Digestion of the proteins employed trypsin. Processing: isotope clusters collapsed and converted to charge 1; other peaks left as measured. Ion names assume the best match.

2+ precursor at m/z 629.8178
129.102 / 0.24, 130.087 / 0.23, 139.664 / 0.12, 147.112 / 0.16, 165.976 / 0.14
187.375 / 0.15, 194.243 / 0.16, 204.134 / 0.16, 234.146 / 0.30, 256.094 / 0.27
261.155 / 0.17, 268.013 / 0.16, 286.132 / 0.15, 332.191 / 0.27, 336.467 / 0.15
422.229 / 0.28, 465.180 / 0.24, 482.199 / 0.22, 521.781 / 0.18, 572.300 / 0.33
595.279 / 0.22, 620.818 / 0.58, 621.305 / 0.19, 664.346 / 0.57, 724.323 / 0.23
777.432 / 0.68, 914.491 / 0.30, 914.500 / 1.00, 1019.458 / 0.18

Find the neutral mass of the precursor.
1257.621 Da = 2 × (m/z − 1.00728).

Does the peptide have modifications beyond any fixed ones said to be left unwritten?
None to report.

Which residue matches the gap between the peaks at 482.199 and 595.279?
The gap is 113.080, which matches leucine or isoleucine (L/I), residue mass 113.084.

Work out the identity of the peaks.
147.112: y1
234.146: y2
422.229: y4
664.346: y6
777.432: y7
914.491: y8
521.781: y10++
572.300: y11++
482.199: b5
595.279: b6
724.323: b7
129.102: y1-H2O
130.087: y1-NH3
256.094: b3-H2O
620.818: precursor-H2O++
621.305: precursor-NH3++

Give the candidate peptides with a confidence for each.
DTGAHIEISTSK - confident

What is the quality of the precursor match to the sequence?
Error +0.8 ppm vs. calculated m/z 629.8173.

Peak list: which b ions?
b5, b6 and b7.

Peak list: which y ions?
y1, y2, y4, y6, y7, y8, y10 and y11.